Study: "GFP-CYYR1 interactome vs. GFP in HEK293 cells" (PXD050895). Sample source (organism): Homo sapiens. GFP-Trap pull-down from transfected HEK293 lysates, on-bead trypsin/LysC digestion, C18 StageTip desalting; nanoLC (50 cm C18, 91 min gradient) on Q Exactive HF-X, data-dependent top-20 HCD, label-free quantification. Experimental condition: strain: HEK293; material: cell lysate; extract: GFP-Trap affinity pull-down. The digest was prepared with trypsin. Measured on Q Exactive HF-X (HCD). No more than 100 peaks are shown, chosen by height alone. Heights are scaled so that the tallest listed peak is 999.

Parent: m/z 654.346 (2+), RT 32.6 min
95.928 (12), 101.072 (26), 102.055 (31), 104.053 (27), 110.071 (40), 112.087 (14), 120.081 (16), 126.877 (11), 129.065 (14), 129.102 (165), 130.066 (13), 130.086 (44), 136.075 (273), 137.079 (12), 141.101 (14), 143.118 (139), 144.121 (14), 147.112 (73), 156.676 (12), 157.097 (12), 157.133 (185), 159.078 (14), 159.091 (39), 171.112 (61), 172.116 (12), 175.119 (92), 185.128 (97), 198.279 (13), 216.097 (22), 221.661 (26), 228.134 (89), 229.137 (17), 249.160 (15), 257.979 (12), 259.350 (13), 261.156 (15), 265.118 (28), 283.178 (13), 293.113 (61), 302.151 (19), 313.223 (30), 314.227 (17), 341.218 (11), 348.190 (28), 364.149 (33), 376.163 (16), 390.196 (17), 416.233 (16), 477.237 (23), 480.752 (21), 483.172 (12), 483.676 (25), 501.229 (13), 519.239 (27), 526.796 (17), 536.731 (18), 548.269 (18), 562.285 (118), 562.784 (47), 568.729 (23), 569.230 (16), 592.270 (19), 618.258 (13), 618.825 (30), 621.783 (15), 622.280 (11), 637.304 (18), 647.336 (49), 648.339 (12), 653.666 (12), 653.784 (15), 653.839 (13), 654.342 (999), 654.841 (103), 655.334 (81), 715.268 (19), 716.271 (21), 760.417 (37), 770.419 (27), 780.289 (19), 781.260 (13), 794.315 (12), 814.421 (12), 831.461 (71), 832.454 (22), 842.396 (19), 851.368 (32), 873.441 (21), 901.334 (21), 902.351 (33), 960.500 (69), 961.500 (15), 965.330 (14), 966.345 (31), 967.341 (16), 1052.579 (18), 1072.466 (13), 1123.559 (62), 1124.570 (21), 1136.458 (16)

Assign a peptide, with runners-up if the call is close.
ALYEALKENEK
ID confidence: 0.99

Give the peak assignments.
precursor^2 at 654.342 | Imm-Y at 136.075 | a2 at 157.133 | y1-18 at 129.102 | y9^2 at 562.285 | precursor^2 iso1 at 654.841 | b2 at 185.128 | y1 at 147.112 | y7 at 831.461 | y8 at 960.500 | y9 at 1123.559 | int. YE at 293.113 | y5 at 647.336 | y9^2 iso1 at 562.784 | y1-17 at 130.086 | y6 at 760.417 | int. YEA at 364.149 | Imm-E at 102.055 | y10^2 at 618.825 | int. ALK at 313.223 | int. YE-28 at 265.118 | b3 at 348.190 | y4 at 519.239 | b4 at 477.237 | y9 iso1 at 1124.570 | y8^2 at 480.752 | b5 at 548.269 | y3 at 390.196 | y7^2 at 416.233 | y8 iso1 at 961.500 | y4-18 at 501.229 | Imm-Y iso1 at 137.079 | y7-17 at 814.421 | y5 iso1 at 648.339

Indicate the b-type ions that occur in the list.
b2, b3, b4 and b5.